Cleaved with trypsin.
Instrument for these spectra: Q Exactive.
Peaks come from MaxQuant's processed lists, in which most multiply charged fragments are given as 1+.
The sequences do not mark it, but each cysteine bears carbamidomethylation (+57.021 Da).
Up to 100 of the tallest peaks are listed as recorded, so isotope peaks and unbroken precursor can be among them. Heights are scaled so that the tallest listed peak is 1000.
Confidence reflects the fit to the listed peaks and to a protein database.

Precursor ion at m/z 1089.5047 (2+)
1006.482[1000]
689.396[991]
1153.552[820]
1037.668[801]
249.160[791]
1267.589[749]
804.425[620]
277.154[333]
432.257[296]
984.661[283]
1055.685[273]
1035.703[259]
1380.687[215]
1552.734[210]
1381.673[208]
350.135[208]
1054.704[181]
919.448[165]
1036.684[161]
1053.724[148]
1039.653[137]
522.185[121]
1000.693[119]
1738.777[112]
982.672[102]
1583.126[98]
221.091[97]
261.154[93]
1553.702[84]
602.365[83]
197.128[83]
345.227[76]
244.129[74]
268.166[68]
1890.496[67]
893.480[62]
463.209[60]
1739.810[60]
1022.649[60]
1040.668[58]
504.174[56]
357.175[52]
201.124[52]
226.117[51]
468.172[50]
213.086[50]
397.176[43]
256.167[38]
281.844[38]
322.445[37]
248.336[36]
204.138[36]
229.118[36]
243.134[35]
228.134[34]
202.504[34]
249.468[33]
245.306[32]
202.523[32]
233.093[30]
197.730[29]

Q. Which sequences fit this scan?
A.
#1 YLYGEGDLNFSDDSGISGLR (firm)

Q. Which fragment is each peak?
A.
201.124	int. IS
221.091	int. YG
228.134	int. LN
229.118	int. DL
249.160	a2
277.154	b2
345.227	y3
350.135	int. YGE
432.257	y4
602.365	y6
689.396	y7
804.425	y8
919.448	y9
1006.482	y10
1153.552	y11
1267.589	y12
1380.687	y13
1552.734	y15
1738.777	y17

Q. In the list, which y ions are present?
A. y3, y4, y6, y7, y8, y9, y10, y11, y12, y13, y15 and y17.

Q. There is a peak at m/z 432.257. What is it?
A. Peak at m/z 432.257, assigned y4: the last 4 residues (SGLR), charge 1+.